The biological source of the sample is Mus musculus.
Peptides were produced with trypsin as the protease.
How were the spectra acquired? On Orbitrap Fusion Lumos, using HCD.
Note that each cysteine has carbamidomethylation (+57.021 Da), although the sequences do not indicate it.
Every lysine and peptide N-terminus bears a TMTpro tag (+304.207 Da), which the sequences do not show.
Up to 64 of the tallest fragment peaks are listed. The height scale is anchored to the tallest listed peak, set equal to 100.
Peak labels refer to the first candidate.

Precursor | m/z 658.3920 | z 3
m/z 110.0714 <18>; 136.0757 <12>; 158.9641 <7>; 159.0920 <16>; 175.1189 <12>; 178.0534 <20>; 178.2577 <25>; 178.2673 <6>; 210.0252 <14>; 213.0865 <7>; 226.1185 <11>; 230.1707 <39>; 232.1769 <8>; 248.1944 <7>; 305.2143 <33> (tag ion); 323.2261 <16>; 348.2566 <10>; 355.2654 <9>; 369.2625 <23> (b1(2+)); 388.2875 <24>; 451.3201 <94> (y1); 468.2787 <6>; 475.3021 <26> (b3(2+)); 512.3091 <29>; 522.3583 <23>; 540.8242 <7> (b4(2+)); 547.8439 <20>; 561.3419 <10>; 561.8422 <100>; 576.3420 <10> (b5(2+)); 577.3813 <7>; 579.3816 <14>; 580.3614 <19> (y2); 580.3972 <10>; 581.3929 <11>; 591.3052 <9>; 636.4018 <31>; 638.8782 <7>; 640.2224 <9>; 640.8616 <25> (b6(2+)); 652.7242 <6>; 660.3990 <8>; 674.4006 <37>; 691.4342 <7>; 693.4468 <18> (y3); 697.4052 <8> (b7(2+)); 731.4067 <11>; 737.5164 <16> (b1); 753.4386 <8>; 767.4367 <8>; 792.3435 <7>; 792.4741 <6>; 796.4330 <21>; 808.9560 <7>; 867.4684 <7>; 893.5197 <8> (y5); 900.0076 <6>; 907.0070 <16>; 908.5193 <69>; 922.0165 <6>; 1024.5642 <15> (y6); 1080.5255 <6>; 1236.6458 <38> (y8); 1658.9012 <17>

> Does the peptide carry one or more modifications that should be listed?
No reportable modification.

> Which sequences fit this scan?
* KPDMAEIEK (almost certain)

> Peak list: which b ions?
b1, b3, b4, b5, b6 and b7.

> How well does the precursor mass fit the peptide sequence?
Theory gives m/z 658.3901; the error is then +2.9 ppm.